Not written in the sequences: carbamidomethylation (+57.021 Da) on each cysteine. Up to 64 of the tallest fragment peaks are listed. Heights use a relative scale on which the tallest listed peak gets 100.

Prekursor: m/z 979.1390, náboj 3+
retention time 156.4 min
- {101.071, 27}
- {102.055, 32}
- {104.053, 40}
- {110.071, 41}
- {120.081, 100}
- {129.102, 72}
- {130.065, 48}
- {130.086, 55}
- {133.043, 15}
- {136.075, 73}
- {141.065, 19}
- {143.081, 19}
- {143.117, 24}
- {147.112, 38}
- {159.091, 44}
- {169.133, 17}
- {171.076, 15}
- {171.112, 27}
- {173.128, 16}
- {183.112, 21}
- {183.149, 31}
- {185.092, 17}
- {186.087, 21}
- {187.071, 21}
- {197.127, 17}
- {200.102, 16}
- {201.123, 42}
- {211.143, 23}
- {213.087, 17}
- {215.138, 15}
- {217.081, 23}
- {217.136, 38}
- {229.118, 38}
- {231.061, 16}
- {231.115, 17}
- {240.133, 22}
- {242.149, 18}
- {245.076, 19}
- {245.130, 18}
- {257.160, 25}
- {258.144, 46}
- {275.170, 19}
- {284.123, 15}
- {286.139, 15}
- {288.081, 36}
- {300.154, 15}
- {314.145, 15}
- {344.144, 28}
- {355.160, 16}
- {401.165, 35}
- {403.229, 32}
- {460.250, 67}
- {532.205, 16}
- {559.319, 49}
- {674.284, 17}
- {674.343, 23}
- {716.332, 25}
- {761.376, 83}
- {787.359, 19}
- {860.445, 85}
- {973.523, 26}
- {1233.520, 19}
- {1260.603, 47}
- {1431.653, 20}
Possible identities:
1. AAIDDMGLTTDEVVMIGDDIVSDVGGAQK [confident, 99%]
Theoretical neutral mass: 2934.3838 Da
Bonds covered: 15 of 28
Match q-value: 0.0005
Order not shown by the fragments: I3-G7, T9-E12, M15-I16, G17-D19, G26-A27
Fragment annotation:
- {101.071, 27} Q immonium
- {102.055, 32} E immonium
- {104.053, 40} M immonium
- {110.071, 41} unknown
- {120.081, 100} unknown
- {129.102, 72} y1-H2O
- {130.065, 48} unknown
- {130.086, 55} y1-NH3
- {133.043, 15} unknown
- {136.075, 73} unknown
- {141.065, 19} unknown
- {143.081, 19} b2
- {143.117, 24} unknown
- {147.112, 38} y1
- {159.091, 44} unknown
- {169.133, 17} unknown
- {171.076, 15} unknown
- {171.112, 27} unknown
- {173.128, 16} unknown
- {183.112, 21} unknown
- {183.149, 31} unknown
- {185.092, 17} unknown
- {186.087, 21} int GGA
- {187.071, 21} unknown
- {197.127, 17} unknown
- {200.102, 16} unknown
- {201.123, 42} unknown
- {211.143, 23} unknown
- {213.087, 17} unknown
- {215.138, 15} unknown
- {217.081, 23} unknown
- {217.136, 38} unknown
- {229.118, 38} unknown
- {231.061, 16} unknown
- {231.115, 17} unknown
- {240.133, 22} unknown
- {242.149, 18} unknown
- {245.076, 19} unknown
- {245.130, 18} unknown
- {257.160, 25} y2-H2O
- {258.144, 46} y2-NH3
- {275.170, 19} y2
- {284.123, 15} unknown
- {286.139, 15} int IGD
- {288.081, 36} int GDD
- {300.154, 15} int AID
- {314.145, 15} int GGAQ
- {344.144, 28} int IDD
- {355.160, 16} unknown
- {401.165, 35} int IGDD
- {403.229, 32} y4
- {460.250, 67} y5
- {532.205, 16} unknown
- {559.319, 49} y6
- {674.284, 17} b7
- {674.343, 23} y7
- {716.332, 25} unknown
- {761.376, 83} y8
- {787.359, 19} b8
- {860.445, 85} y9
- {973.523, 26} y10
- {1233.520, 19} b12
- {1260.603, 47} y13
- {1431.653, 20} b14

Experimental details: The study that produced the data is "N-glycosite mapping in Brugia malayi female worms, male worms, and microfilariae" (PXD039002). Sample origin: Brugia malayi. The sample: material: microfilariae; time: microfilariae; treatment: PNGase F deglycosylation in 18O water; extract: total tryptic peptides (no enrichment). Digestion was done with trypsin. Fragment spectra were generated by HCD and measured on Q Exactive.